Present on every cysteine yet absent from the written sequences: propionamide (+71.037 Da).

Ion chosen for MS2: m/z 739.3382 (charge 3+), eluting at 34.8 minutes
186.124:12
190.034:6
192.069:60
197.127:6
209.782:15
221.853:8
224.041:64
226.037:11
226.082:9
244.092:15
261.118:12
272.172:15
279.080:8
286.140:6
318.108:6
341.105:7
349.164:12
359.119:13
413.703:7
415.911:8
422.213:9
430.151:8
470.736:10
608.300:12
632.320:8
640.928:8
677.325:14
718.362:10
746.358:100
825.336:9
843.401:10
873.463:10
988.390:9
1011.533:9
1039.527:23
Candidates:
  RPQYSNPPVQGEVMEGADNQ (confidence 90%)
Monoisotopic mass: 2214.9964 Da | Precursor error: -1.6 ppm | Matched intensity: 50% | Bonds covered: 7 of 19 | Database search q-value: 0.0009 | Protein match: Y-box-binding protein 1 (Ybx1, P62960) | Measured neutral mass: 2214.993 Da | Stretches of unproven order: R1-S5, Q10-E12, V13-D18, N19-Q20
Explained peaks: {"int PV": 197.13, "y2-NH3": 244.09, "y2": 261.12, "int GEV": 286.14, "y3-NH3": 359.12, "b7-NH3 2+": 413.70, "b7 2+": 422.21, "y4-NH3": 430.15, "b8 2+": 470.74, "int PPVQGE": 608.30, "b5": 632.32, "b12 2+": 677.33, "b13-NH3 2+": 718.36, "b6": 746.36, "b7": 843.40, "a9": 1011.53, "b9": 1039.53}

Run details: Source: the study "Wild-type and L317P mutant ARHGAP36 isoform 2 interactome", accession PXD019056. Organism: Mus musculus. Enzymatic digestion was performed using trypsin.